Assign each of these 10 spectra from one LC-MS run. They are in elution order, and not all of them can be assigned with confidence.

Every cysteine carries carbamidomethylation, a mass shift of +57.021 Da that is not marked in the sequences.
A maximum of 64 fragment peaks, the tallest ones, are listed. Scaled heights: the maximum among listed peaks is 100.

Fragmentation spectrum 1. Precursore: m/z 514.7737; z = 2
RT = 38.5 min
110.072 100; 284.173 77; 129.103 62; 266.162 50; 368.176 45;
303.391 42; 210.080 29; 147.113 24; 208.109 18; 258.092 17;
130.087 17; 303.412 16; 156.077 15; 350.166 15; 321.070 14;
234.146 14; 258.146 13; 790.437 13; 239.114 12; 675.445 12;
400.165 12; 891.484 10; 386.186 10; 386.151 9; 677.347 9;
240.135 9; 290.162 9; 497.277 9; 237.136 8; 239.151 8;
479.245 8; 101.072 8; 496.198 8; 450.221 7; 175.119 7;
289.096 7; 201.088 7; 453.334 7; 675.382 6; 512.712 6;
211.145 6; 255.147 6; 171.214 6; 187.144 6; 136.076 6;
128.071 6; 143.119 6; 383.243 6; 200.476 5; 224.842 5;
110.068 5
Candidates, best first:
1. HTLVQSESK (confidence 99%)
Backbone bonds with an ion: 6 of 8
Peaks accounted for:
110.072 100 = immonium H; 284.173 77 = none; 129.103 62 = y(1)-H2O; 266.162 50 = none; 368.176 45 = none;
303.391 42 = none; 210.080 29 = none; 147.113 24 = y(1); 208.109 18 = none; 258.092 17 = none;
130.087 17 = y(1)-NH3; 303.412 16 = none; 156.077 15 = none; 350.166 15 = none; 321.070 14 = none;
234.146 14 = y(2); 258.146 13 = none; 790.437 13 = y(7); 239.114 12 = b(2); 675.445 12 = none;
400.165 12 = none; 891.484 10 = y(8); 386.186 10 = none; 386.151 9 = none; 677.347 9 = y(6);
240.135 9 = none; 290.162 9 = b(5)(2+); 497.277 9 = none; 237.136 8 = none; 239.151 8 = none;
479.245 8 = none; 101.072 8 = immonium Q; 496.198 8 = none; 450.221 7 = y(4); 175.119 7 = none;
289.096 7 = none; 201.088 7 = none; 453.334 7 = none; 675.382 6 = none; 512.712 6 = none;
211.145 6 = none; 255.147 6 = none; 171.214 6 = none; 187.144 6 = none; 136.076 6 = none;
128.071 6 = none; 143.119 6 = none; 383.243 6 = none; 200.476 5 = none; 224.842 5 = none;
110.068 5 = none

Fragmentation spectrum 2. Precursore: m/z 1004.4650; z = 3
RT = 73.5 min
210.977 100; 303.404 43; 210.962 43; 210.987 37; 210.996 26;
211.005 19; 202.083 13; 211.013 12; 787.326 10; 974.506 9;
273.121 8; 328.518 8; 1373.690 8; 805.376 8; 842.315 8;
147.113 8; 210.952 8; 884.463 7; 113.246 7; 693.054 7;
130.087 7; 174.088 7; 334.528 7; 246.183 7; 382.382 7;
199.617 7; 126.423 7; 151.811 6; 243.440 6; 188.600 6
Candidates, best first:
1. NSAGMDEHGKPYQYEITDHGYGKDAVK picked at isotope +1 (confidence 60%)
Peaks accounted for:
210.977 100 = none; 303.404 43 = none; 210.962 43 = none; 210.987 37 = none; 210.996 26 = none;
211.005 19 = none; 202.083 13 = b(2); 211.013 12 = none; 787.326 10 = none; 974.506 9 = y(9);
273.121 8 = b(3); 328.518 8 = none; 1373.690 8 = none; 805.376 8 = none; 842.315 8 = b(8);
147.113 8 = y(1); 210.952 8 = none; 884.463 7 = none; 113.246 7 = none; 693.054 7 = none;
130.087 7 = y(1)-NH3; 174.088 7 = a(2); 334.528 7 = none; 246.183 7 = y(2); 382.382 7 = none;
199.617 7 = none; 126.423 7 = none; 151.811 6 = none; 243.440 6 = none; 188.600 6 = none

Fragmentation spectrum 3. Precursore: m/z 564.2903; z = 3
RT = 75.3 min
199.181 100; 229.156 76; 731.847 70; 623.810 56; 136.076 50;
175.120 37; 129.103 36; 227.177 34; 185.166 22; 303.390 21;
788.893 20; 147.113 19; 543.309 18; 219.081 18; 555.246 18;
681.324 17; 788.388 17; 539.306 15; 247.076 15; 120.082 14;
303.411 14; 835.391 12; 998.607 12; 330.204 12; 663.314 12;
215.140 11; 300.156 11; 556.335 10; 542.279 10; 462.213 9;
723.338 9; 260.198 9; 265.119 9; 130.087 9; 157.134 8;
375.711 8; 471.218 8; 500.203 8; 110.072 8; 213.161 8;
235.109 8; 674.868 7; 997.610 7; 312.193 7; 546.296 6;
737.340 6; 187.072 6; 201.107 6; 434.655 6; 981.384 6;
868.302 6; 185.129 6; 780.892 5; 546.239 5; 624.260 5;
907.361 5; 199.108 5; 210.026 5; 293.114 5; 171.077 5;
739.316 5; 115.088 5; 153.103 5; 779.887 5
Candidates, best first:
1. ILTDYGFEGHPQRR picked at isotope +2 (confidence 99%)
Backbone bonds with an ion: 8 of 13
Peaks accounted for:
199.181 100 = a(2); 229.156 76 = none; 731.847 70 = y(12)(2+); 623.810 56 = y(10)(2+); 136.076 50 = immonium Y;
175.120 37 = y(1); 129.103 36 = none; 227.177 34 = b(2); 185.166 22 = none; 303.390 21 = none;
788.893 20 = y(13)(2+)+i; 147.113 19 = none; 543.309 18 = none; 219.081 18 = none; 555.246 18 = none;
681.324 17 = y(11)(2+); 788.388 17 = y(13)(2+); 539.306 15 = y(4)-NH3; 247.076 15 = none; 120.082 14 = immonium F;
303.411 14 = none; 835.391 12 = none; 998.607 12 = none; 330.204 12 = none; 663.314 12 = none;
215.140 11 = internal LT; 300.156 11 = none; 556.335 10 = y(4); 542.279 10 = y(9)(2+); 462.213 9 = none;
723.338 9 = y(12)-NH3(2+); 260.198 9 = none; 265.119 9 = none; 130.087 9 = none; 157.134 8 = none;
375.711 8 = y(6)(2+); 471.218 8 = none; 500.203 8 = none; 110.072 8 = immonium H; 213.161 8 = none;
235.109 8 = none; 674.868 7 = none; 997.610 7 = none; 312.193 7 = none; 546.296 6 = none;
737.340 6 = none; 187.072 6 = internal EG; 201.107 6 = none; 434.655 6 = none; 981.384 6 = none;
868.302 6 = none; 185.129 6 = none; 780.892 5 = none; 546.239 5 = none; 624.260 5 = none;
907.361 5 = none; 199.108 5 = none; 210.026 5 = none; 293.114 5 = none; 171.077 5 = none;
739.316 5 = none; 115.088 5 = none; 153.103 5 = none; 779.887 5 = none

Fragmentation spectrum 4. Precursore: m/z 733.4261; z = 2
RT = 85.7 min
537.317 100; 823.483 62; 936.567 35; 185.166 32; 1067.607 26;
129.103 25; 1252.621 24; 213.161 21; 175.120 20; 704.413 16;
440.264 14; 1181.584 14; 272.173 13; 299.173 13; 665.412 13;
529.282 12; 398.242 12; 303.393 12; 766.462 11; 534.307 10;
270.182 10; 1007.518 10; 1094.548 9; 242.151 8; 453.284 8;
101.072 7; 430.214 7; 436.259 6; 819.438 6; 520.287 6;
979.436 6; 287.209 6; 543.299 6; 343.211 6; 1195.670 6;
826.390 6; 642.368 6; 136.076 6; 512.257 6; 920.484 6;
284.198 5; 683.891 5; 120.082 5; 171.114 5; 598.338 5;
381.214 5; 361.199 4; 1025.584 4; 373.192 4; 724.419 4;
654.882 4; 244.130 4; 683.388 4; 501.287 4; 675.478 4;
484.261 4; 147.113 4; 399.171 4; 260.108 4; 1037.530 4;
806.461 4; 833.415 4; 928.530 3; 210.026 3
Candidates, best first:
1. VGLQMLGTKPPPAR picked at isotope +1 (confidence 99%)
Backbone bonds with an ion: 12 of 13
Peaks accounted for:
537.317 100 = y(5); 823.483 62 = y(8); 936.567 35 = y(9); 185.166 32 = none; 1067.607 26 = y(10);
129.103 25 = a(2); 1252.621 24 = none; 213.161 21 = none; 175.120 20 = y(1); 704.413 16 = none;
440.264 14 = y(4); 1181.584 14 = none; 272.173 13 = none; 299.173 13 = internal GLQ; 665.412 13 = y(6);
529.282 12 = b(5); 398.242 12 = b(4); 303.393 12 = none; 766.462 11 = y(7); 534.307 10 = y(10)(2+);
270.182 10 = b(3); 1007.518 10 = none; 1094.548 9 = none; 242.151 8 = internal LQ; 453.284 8 = none;
101.072 7 = immonium Q; 430.214 7 = internal GLQM; 436.259 6 = none; 819.438 6 = none; 520.287 6 = y(5)-NH3;
979.436 6 = none; 287.209 6 = none; 543.299 6 = none; 343.211 6 = y(3); 1195.670 6 = y(11);
826.390 6 = none; 642.368 6 = b(6); 136.076 6 = none; 512.257 6 = b(5)-NH3; 920.484 6 = none;
284.198 5 = none; 683.891 5 = y(13)(2+)+i; 120.082 5 = none; 171.114 5 = internal GL; 598.338 5 = y(11)(2+);
381.214 5 = b(4)-NH3; 361.199 4 = none; 1025.584 4 = b(10); 373.192 4 = internal LQM; 724.419 4 = prec-NH3(2+);
654.882 4 = y(12)(2+); 244.130 4 = none; 683.388 4 = y(13)(2+); 501.287 4 = a(5); 675.478 4 = none;
484.261 4 = none; 147.113 4 = none; 399.171 4 = none; 260.108 4 = internal QM; 1037.530 4 = none;
806.461 4 = y(8)-NH3; 833.415 4 = none; 928.530 3 = b(9); 210.026 3 = none

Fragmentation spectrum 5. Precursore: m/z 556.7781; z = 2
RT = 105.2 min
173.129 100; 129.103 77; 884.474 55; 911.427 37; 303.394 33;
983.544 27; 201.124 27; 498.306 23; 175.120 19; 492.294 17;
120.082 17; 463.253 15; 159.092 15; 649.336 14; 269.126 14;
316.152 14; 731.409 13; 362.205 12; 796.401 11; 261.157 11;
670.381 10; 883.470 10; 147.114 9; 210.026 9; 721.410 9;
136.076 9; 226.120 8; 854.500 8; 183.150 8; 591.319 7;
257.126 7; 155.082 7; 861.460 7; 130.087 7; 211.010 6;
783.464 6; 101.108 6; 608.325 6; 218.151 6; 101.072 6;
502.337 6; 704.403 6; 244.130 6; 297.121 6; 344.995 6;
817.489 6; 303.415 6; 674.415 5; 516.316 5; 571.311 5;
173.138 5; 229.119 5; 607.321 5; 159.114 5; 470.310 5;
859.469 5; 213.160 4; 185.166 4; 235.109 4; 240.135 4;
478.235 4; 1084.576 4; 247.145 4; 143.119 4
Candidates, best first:
1. SLDFWTTNK picked at isotope +1 (confidence 99%)
Backbone bonds with an ion: 7 of 8
Peaks accounted for:
173.129 100 = a(2); 129.103 77 = y(1)-H2O; 884.474 55 = none; 911.427 37 = y(7); 303.394 33 = none;
983.544 27 = none; 201.124 27 = b(2); 498.306 23 = none; 175.120 19 = none; 492.294 17 = none;
120.082 17 = immonium F; 463.253 15 = y(4); 159.092 15 = immonium W; 649.336 14 = y(5); 269.126 14 = none;
316.152 14 = b(3); 731.409 13 = none; 362.205 12 = y(3); 796.401 11 = y(6); 261.157 11 = y(2);
670.381 10 = none; 883.470 10 = none; 147.114 9 = y(1); 210.026 9 = none; 721.410 9 = none;
136.076 9 = none; 226.120 8 = none; 854.500 8 = none; 183.150 8 = none; 591.319 7 = none;
257.126 7 = none; 155.082 7 = none; 861.460 7 = none; 130.087 7 = y(1)-NH3; 211.010 6 = none;
783.464 6 = none; 101.108 6 = immonium K; 608.325 6 = none; 218.151 6 = none; 101.072 6 = none;
502.337 6 = none; 704.403 6 = none; 244.130 6 = y(2)-NH3; 297.121 6 = none; 344.995 6 = none;
817.489 6 = none; 303.415 6 = none; 674.415 5 = none; 516.316 5 = none; 571.311 5 = none;
173.138 5 = none; 229.119 5 = none; 607.321 5 = none; 159.114 5 = none; 470.310 5 = none;
859.469 5 = none; 213.160 4 = none; 185.166 4 = none; 235.109 4 = none; 240.135 4 = none;
478.235 4 = none; 1084.576 4 = none; 247.145 4 = none; 143.119 4 = none

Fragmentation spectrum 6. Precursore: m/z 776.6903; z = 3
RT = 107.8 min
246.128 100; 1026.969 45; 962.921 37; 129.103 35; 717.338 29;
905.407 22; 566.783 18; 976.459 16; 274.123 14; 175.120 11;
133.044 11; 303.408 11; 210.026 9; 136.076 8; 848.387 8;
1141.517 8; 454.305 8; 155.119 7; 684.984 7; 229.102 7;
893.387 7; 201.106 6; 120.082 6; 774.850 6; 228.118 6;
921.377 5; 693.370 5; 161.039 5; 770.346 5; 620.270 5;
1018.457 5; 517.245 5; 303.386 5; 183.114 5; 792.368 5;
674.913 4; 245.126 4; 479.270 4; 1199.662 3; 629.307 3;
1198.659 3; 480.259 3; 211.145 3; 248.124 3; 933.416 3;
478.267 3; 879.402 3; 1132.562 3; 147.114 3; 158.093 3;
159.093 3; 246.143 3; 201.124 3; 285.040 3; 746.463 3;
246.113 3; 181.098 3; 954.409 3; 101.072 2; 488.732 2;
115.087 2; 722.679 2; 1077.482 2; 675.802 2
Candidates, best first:
1. CIKDNFDWDRPSYGYFSR picked at isotope +2 (confidence 99%)
Backbone bonds with an ion: 13 of 17
Peaks accounted for:
246.128 100 = a(2); 1026.969 45 = y(16)(2+); 962.921 37 = y(15)(2+); 129.103 35 = none; 717.338 29 = y(11)(2+);
905.407 22 = y(14)(2+); 566.783 18 = y(9)(2+); 976.459 16 = y(8); 274.123 14 = b(2); 175.120 11 = y(1);
133.044 11 = a(1); 303.408 11 = none; 210.026 9 = none; 136.076 8 = immonium Y; 848.387 8 = y(13)(2+);
1141.517 8 = none; 454.305 8 = none; 155.119 7 = none; 684.984 7 = y(16)(3+); 229.102 7 = none;
893.387 7 = b(7); 201.106 6 = none; 120.082 6 = immonium F; 774.850 6 = y(12)(2+); 228.118 6 = none;
921.377 5 = none; 693.370 5 = none; 161.039 5 = none; 770.346 5 = prec-NH3(3+); 620.270 5 = none;
1018.457 5 = y(16)-NH3(2+); 517.245 5 = b(4); 303.386 5 = none; 183.114 5 = none; 792.368 5 = y(6);
674.913 4 = none; 245.126 4 = y(2)-NH3; 479.270 4 = none; 1199.662 3 = none; 629.307 3 = y(5);
1198.659 3 = none; 480.259 3 = none; 211.145 3 = none; 248.124 3 = none; 933.416 3 = none;
478.267 3 = none; 879.402 3 = y(7); 1132.562 3 = y(9); 147.114 3 = none; 158.093 3 = y(1)-NH3;
159.093 3 = immonium W; 246.143 3 = none; 201.124 3 = none; 285.040 3 = none; 746.463 3 = none;
246.113 3 = none; 181.098 3 = none; 954.409 3 = y(15)-NH3(2+); 101.072 2 = none; 488.732 2 = y(8)(2+);
115.087 2 = none; 722.679 2 = y(17)(3+); 1077.482 2 = none; 675.802 2 = b(10)(2+)

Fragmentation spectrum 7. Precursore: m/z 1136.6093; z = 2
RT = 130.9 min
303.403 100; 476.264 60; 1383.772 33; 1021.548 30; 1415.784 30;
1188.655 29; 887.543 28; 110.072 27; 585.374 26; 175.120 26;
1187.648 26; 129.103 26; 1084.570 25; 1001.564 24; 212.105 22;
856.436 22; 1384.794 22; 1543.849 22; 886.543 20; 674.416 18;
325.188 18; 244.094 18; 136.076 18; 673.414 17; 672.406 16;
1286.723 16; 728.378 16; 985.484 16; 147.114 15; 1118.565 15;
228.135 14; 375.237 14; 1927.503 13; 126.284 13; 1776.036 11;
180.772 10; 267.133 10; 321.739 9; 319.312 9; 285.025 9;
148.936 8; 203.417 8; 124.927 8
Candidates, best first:
1. LLNSYHQQVWDTLSPILSR picked at isotope +2 (confidence 95%)
Backbone bonds with an ion: 10 of 18
Peaks accounted for:
303.403 100 = none; 476.264 60 = none; 1383.772 33 = none; 1021.548 30 = none; 1415.784 30 = none;
1188.655 29 = y(10)+i; 887.543 28 = y(8)+i; 110.072 27 = immonium H; 585.374 26 = y(5); 175.120 26 = y(1);
1187.648 26 = y(10); 129.103 26 = none; 1084.570 25 = none; 1001.564 24 = y(9); 212.105 22 = none;
856.436 22 = b(7); 1384.794 22 = none; 1543.849 22 = none; 886.543 20 = y(8); 674.416 18 = y(6)+2i;
325.188 18 = none; 244.094 18 = none; 136.076 18 = immonium Y; 673.414 17 = y(6)+i; 672.406 16 = y(6);
1286.723 16 = y(11); 728.378 16 = b(6); 985.484 16 = none; 147.114 15 = none; 1118.565 15 = none;
228.135 14 = none; 375.237 14 = y(3); 1927.503 13 = none; 126.284 13 = none; 1776.036 11 = none;
180.772 10 = none; 267.133 10 = none; 321.739 9 = none; 319.312 9 = none; 285.025 9 = none;
148.936 8 = none; 203.417 8 = none; 124.927 8 = none

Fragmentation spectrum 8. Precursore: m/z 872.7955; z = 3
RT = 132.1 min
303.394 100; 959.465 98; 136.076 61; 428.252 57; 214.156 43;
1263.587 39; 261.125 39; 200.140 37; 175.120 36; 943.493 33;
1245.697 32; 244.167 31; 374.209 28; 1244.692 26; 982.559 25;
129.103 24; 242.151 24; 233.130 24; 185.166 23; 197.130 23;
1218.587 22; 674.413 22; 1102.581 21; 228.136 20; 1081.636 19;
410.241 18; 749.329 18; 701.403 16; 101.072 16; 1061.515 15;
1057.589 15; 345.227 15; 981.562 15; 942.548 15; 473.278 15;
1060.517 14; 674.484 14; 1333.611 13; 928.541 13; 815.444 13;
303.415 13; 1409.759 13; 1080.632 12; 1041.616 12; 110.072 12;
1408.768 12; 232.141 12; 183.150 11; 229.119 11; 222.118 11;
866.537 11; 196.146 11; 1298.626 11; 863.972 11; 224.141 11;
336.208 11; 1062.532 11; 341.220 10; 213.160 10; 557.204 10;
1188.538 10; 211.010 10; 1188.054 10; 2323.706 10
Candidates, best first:
1. NLLKTNMLLQLDGTTPICEDIGR picked at isotope +1 (confidence 98%)
Backbone bonds with an ion: 13 of 22
Peaks accounted for:
303.394 100 = none; 959.465 98 = y(8); 136.076 61 = none; 428.252 57 = none; 214.156 43 = none;
1263.587 39 = none; 261.125 39 = none; 200.140 37 = a(2); 175.120 36 = y(1); 943.493 33 = none;
1245.697 32 = none; 244.167 31 = none; 374.209 28 = none; 1244.692 26 = none; 982.559 25 = none;
129.103 24 = none; 242.151 24 = none; 233.130 24 = none; 185.166 23 = none; 197.130 23 = none;
1218.587 22 = y(11); 674.413 22 = none; 1102.581 21 = none; 228.136 20 = b(2); 1081.636 19 = none;
410.241 18 = none; 749.329 18 = y(6); 701.403 16 = none; 101.072 16 = immonium Q; 1061.515 15 = y(9)+i;
1057.589 15 = none; 345.227 15 = y(3); 981.562 15 = none; 942.548 15 = none; 473.278 15 = none;
1060.517 14 = y(9); 674.484 14 = none; 1333.611 13 = y(12); 928.541 13 = b(8); 815.444 13 = b(7);
303.415 13 = none; 1409.759 13 = none; 1080.632 12 = none; 1041.616 12 = b(9); 110.072 12 = none;
1408.768 12 = none; 232.141 12 = y(2); 183.150 11 = none; 229.119 11 = none; 222.118 11 = y(4)-NH3(2+);
866.537 11 = none; 196.146 11 = none; 1298.626 11 = none; 863.972 11 = none; 224.141 11 = none;
336.208 11 = none; 1062.532 11 = none; 341.220 10 = b(3); 213.160 10 = none; 557.204 10 = none;
1188.538 10 = none; 211.010 10 = none; 1188.054 10 = none; 2323.706 10 = none

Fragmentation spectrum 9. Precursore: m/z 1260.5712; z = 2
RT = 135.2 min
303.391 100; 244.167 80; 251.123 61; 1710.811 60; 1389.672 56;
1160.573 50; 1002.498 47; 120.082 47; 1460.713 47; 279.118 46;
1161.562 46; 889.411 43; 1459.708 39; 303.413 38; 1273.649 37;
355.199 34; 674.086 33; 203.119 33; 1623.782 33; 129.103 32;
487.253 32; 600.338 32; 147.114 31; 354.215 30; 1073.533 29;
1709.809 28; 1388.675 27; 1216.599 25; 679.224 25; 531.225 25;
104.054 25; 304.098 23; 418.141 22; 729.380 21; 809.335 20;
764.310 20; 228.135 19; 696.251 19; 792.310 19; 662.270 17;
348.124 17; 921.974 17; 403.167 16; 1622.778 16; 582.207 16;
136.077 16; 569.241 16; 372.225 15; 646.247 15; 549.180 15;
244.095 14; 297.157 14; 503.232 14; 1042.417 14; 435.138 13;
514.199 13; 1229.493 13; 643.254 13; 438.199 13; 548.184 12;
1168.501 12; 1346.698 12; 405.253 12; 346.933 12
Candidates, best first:
1. FMMGDNISYADLSAICEIDQPK picked at isotope +2 (confidence 98%)
Backbone bonds with an ion: 18 of 21
Peaks accounted for:
303.391 100 = none; 244.167 80 = y(2); 251.123 61 = a(2); 1710.811 60 = y(15)+i; 1389.672 56 = y(12)+i;
1160.573 50 = y(10); 1002.498 47 = y(8); 120.082 47 = immonium F; 1460.713 47 = y(13)+i; 279.118 46 = b(2);
1161.562 46 = none; 889.411 43 = y(7); 1459.708 39 = y(13); 303.413 38 = none; 1273.649 37 = y(11);
355.199 34 = y(3)-NH3; 674.086 33 = none; 203.119 33 = none; 1623.782 33 = y(14)+i; 129.103 32 = y(1)-H2O;
487.253 32 = y(4); 600.338 32 = y(5); 147.114 31 = y(1); 354.215 30 = y(3)-H2O; 1073.533 29 = y(9);
1709.809 28 = y(15); 1388.675 27 = y(12); 1216.599 25 = none; 679.224 25 = b(6)-NH3; 531.225 25 = none;
104.054 25 = immonium M; 304.098 23 = internal MGD; 418.141 22 = internal MGDN; 729.380 21 = y(6); 809.335 20 = b(7);
764.310 20 = none; 228.135 19 = internal NI; 696.251 19 = b(6); 792.310 19 = b(7)-NH3; 662.270 17 = none;
348.124 17 = none; 921.974 17 = none; 403.167 16 = internal ICE; 1622.778 16 = y(14); 582.207 16 = b(5);
136.077 16 = immonium Y; 569.241 16 = none; 372.225 15 = y(3); 646.247 15 = none; 549.180 15 = none;
244.095 14 = internal DQ; 297.157 14 = none; 503.232 14 = none; 1042.417 14 = none; 435.138 13 = internal MMGD;
514.199 13 = none; 1229.493 13 = none; 643.254 13 = none; 438.199 13 = none; 548.184 12 = none;
1168.501 12 = none; 1346.698 12 = none; 405.253 12 = none; 346.933 12 = none

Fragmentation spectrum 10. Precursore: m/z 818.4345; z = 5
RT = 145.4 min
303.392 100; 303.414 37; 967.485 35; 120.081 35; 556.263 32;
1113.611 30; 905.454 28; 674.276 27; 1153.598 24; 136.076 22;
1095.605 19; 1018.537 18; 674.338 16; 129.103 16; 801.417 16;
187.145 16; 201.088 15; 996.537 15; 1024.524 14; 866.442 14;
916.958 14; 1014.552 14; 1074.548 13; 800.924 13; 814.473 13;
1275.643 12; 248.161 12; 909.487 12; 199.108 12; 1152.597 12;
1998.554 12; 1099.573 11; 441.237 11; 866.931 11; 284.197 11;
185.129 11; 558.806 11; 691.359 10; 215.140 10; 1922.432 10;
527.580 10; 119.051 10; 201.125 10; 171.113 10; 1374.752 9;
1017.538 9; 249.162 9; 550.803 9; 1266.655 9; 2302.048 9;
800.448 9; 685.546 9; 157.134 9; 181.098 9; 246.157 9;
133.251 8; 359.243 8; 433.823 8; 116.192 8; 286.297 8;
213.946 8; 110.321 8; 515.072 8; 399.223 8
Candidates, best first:
1. EAVTDKVLTGVPTLEDLGVTLTTMEQQVPWELRPYR picked at isotope +3 (confidence 90%)
Backbone bonds with an ion: 11 of 35
Peaks accounted for:
303.392 100 = none; 303.414 37 = none; 967.485 35 = y(15)(2+); 120.081 35 = none; 556.263 32 = internal PTLED;
1113.611 30 = b(11); 905.454 28 = none; 674.276 27 = none; 1153.598 24 = none; 136.076 22 = immonium Y;
1095.605 19 = b(11)-H2O; 1018.537 18 = none; 674.338 16 = none; 129.103 16 = none; 801.417 16 = none;
187.145 16 = none; 201.088 15 = b(2); 996.537 15 = b(10)-H2O; 1024.524 14 = y(26)(3+); 866.442 14 = y(13)(2+);
916.958 14 = y(14)(2+); 1014.552 14 = b(10); 1074.548 13 = y(17)(2+); 800.924 13 = y(12)(2+); 814.473 13 = none;
1275.643 12 = none; 248.161 12 = none; 909.487 12 = none; 199.108 12 = none; 1152.597 12 = y(19)(2+);
1998.554 12 = none; 1099.573 11 = y(8)-NH3; 441.237 11 = internal PTLE; 866.931 11 = none; 284.197 11 = none;
185.129 11 = none; 558.806 11 = y(8)(2+); 691.359 10 = none; 215.140 10 = none; 1922.432 10 = none;
527.580 10 = none; 119.051 10 = none; 201.125 10 = none; 171.113 10 = none; 1374.752 9 = none;
1017.538 9 = none; 249.162 9 = none; 550.803 9 = none; 1266.655 9 = y(21)(2+); 2302.048 9 = none;
800.448 9 = none; 685.546 9 = none; 157.134 9 = none; 181.098 9 = none; 246.157 9 = none;
133.251 8 = none; 359.243 8 = none; 433.823 8 = none; 116.192 8 = none; 286.297 8 = none;
213.946 8 = none; 110.321 8 = none; 515.072 8 = none; 399.223 8 = none

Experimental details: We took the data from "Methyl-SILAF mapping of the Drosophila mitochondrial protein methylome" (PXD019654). The sample is from Drosophila melanogaster. Larvae grown on holidic food with light or isotope-labelled serine; total larval proteins reduced, alkylated, trypsin-digested, desalted on C18; LC-MS/MS on Q Exactive HF. Digestion of the proteins employed trypsin. The data were collected using HCD fragmentation.